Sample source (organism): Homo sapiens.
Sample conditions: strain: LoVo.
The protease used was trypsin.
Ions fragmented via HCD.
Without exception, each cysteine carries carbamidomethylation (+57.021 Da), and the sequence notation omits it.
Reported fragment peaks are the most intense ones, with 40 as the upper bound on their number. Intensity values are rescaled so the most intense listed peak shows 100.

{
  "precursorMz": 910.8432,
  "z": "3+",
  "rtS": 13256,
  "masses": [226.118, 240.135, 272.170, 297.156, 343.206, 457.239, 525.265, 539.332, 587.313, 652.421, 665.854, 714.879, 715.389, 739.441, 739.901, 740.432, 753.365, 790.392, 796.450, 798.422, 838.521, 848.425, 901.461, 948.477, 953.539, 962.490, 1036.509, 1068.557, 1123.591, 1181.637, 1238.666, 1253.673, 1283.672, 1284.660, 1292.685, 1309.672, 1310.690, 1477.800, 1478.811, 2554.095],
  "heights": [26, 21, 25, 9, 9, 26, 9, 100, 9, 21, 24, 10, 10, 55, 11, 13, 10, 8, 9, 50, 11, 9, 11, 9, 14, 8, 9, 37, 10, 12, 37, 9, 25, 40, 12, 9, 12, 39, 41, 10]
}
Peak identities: 272.170 y2; 343.206 y3; 539.332 y5; 652.421 y6; 739.441 y7; 838.521 y8; 953.539 y9; 1068.557 y10; 1181.637 y11; 1238.666 y12; 1477.800 y15; 1292.685 y13-NH3; 1123.591 b11-NH3; 240.135 internal PAA; 297.156 internal PAAG; 525.265 internal PAAGLD; 1478.811 y15 isotope
Candidates, best first:
  (+43.01)-GSPEKTLSALLLPAAGLDDVSLPVAPR	90%
PTMs: carbamylation on the N-terminus
Chemical formula: C121H204N32O39
Monoisotopic mass: 2729.4963 Da
Intensity explained: 57%
Protein: Ras GTPase-activating-like protein IQGAP3 (IQGAP3, Q86VI3)
Neutral mass: 2729.508 Da